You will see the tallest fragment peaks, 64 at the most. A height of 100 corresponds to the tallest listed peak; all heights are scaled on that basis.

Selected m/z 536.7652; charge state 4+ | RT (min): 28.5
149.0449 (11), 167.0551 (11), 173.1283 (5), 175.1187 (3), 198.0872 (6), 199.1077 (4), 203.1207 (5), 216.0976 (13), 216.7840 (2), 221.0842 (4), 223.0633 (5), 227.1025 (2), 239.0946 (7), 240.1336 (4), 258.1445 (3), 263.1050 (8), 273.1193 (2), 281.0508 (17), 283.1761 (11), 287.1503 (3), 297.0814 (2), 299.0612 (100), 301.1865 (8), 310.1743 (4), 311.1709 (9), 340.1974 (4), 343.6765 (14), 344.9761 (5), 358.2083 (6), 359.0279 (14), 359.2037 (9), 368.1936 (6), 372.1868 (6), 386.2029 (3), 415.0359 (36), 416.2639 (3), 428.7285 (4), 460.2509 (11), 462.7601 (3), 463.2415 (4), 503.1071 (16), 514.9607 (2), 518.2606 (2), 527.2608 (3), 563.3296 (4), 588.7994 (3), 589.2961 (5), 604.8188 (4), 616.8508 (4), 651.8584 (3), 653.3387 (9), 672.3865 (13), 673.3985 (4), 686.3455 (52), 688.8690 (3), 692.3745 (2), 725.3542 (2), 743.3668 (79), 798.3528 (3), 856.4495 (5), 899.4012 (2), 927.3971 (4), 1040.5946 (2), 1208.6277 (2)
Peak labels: 175.1187 -> y1 +R, 416.2639 -> y3 +IQ, 563.3296 -> y4 +F, 692.3745 -> y5 +E, 460.2509 -> b7^2+, 588.7994 -> b9^2+ +QE
Ranked matches:
#1 YRRKPMSQEEM[Oxidation]EFIQR (fairly high, 90%)
Backbone bonds with an ion: 6 of 15
Residues whose order the peaks leave open: Y1-S7, Q8-E9, E10-M11, I14-Q15
Likely also present: AGSLGPETPSR [z=2] - 216.0976 -> b3, 359.2037 -> y3, 386.2029 -> b5, 589.2961 -> y5, 686.3455 -> y6, 743.3668 -> y7, 856.4495 -> y8

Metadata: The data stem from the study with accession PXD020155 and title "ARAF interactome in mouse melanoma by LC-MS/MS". The biological source of the sample is Mus musculus. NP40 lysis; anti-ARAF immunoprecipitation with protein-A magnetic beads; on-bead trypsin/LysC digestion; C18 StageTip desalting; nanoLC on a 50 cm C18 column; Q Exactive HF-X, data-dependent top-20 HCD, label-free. The peptides result from digestion with trypsin. Which instrument and fragmentation? Q Exactive HF-X and HCD.